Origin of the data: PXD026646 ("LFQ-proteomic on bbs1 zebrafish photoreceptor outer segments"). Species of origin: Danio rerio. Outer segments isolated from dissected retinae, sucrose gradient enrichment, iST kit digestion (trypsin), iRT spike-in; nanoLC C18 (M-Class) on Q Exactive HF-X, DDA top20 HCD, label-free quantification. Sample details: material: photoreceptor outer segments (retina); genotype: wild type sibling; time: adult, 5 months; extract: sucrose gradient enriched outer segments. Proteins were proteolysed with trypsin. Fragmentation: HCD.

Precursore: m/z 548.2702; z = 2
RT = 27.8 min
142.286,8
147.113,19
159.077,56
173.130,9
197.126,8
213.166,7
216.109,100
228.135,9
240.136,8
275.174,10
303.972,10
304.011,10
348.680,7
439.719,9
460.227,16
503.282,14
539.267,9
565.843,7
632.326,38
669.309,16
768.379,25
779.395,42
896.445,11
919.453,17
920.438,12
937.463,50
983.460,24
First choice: SAGTFEEVQK [very strong, 99%]
Modifications: none; Chemical formula: C47H74N12O18; Bond coverage: 6 of 9; Organism: Danio rerio; Residues whose order the peaks leave open: S1-A2, G3-T4, E7-V8
Interpreted peaks:
- 147.113: y1 +K
- 275.174: y2 +Q
- 503.282: y4 +EV
- 632.326: y5 +E
- 779.395: y6 +F
- 937.463: y8 +GT
- 159.077: b2 +SA
- 919.453: y8-H2O
- 920.438: y8-NH3
- 460.227: y8-H2O(2+)
- 539.267: p-H2O(2+)
- 228.135: internal-VQ